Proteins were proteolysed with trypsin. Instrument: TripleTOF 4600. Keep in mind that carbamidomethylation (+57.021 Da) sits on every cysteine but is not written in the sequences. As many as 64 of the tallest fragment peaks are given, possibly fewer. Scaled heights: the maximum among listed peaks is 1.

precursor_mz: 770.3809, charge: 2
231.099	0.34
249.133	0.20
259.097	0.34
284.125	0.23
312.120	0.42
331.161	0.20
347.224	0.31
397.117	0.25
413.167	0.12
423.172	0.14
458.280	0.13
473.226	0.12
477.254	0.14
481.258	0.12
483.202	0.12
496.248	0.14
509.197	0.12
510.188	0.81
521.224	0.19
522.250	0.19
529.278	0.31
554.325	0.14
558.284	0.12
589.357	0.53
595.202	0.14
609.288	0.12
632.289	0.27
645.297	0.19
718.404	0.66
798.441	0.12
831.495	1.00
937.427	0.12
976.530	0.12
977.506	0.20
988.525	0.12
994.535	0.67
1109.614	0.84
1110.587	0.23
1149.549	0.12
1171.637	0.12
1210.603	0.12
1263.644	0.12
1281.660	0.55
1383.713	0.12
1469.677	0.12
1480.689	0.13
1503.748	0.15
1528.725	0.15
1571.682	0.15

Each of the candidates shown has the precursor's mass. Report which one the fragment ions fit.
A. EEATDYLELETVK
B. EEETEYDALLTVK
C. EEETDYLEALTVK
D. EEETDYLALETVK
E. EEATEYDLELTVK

Choice A (EEATDYLELETVK).

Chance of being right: 0.99
Assignments:
  347.224 y3
  589.357 y5
  718.404 y6
  831.495 y7
  994.535 y8
  1210.603 y10
  1281.660 y11
  259.097 b2
  976.530 y8-H2O
  977.506 y8-NH3
  1263.644 y11-H2O
  312.120 b3-H2O
  413.167 b4-H2O
  231.099 a2
  473.226 internal ELET
  521.224 internal DYLE